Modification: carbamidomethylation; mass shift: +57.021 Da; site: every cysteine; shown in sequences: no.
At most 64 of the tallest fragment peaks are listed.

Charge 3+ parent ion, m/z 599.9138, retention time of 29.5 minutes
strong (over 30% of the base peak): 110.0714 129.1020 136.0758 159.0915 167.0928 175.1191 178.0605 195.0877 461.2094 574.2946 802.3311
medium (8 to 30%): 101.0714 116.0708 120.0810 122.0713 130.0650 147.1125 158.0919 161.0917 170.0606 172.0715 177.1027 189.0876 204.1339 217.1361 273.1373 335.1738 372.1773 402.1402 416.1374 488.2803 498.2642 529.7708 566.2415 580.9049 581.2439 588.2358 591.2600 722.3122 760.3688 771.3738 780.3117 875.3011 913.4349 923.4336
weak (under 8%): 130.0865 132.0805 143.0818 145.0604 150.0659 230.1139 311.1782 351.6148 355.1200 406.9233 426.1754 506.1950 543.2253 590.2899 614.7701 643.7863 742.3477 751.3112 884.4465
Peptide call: GHCNTPGEYWLGNDR with a sodium ion in place of a proton (+21.982 Da) (unlocalised), probability 90%
From protein: Fibrinogen beta chain (LOC106578170, A0A1S3NAJ7)
Taxon: Salmo salar
Peak labels: b2+ at 195.0877, y1+ at 175.1191, W immonium at 159.0915, Y immonium at 136.0758, y4+ at 461.2094, y13++ at 802.3311, y5+ at 574.2946, b3++ at 178.0605, a2+ at 167.0928, H immonium at 110.0714, y6+ at 760.3688, y12++ at 722.3122, y14+++ isotope at 581.2439, y7+ at 923.4336, y6-NH3++ at 372.1773, y1-NH3+ at 158.0919, b8+ at 875.3011, y14+++ at 580.9049, GN internal at 172.0715, y9++ at 566.2415, b3+ at 355.1200, y10++ at 614.7701

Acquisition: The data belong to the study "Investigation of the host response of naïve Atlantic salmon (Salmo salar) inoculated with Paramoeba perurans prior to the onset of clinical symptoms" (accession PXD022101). The sample was obtained from Salmo salar. Conditions of this sample: material: blood serum. Digestion enzyme: trypsin. Fragmentation by HCD; spectra measured on Q Exactive.